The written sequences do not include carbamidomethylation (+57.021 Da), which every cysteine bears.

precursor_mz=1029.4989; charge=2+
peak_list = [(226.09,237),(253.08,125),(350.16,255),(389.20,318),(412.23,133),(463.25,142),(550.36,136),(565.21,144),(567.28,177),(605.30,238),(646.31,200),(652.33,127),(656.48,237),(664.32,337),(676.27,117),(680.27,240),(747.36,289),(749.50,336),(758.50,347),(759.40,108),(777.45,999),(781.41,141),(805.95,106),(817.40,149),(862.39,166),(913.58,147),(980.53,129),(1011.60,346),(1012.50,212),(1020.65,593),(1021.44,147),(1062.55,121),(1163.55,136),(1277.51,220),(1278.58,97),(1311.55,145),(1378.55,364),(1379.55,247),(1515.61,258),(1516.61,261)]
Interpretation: VDQSLHTNTSLDAASEYAK[Label:13C(6)15N(2)]
Estimated probability: 99%
Mods: a heavy SILAC label on K19
Formula: C80[13C]6H136N22[15N]2O34
Precursor mass error: +1.9 ppm
Cleavages seen: 11 of 18
Protein match: Neurolysin, mitochondrial (NLN, Q9BYT8)
Protein's organism: Homo sapiens
Ion assignments:
226.09	y2
389.20	y3
412.23	b4-H2O
605.30	y5
652.33	a6
656.48	b12++
676.27	y6
680.27	b6
747.36	y7
749.50	y14-H2O++
758.50	y14++
781.41	b7
805.95	y15-H2O++
862.39	y8
913.58	y17-H2O++
1020.65	precursor-H2O++
1062.55	y10
1163.55	y11
1277.51	y12
1278.58	y12 M+1
1311.55	b12
1378.55	y13
1379.55	y13 M+1
1515.61	y14
1516.61	y14 M+1

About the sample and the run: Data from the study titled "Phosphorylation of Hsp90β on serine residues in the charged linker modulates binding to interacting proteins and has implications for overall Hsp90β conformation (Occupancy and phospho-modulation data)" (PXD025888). Taxonomy: Homo sapiens. The peptides were measured on Orbitrap Fusion. Expect fragment mass errors of up to 0.5 m/z.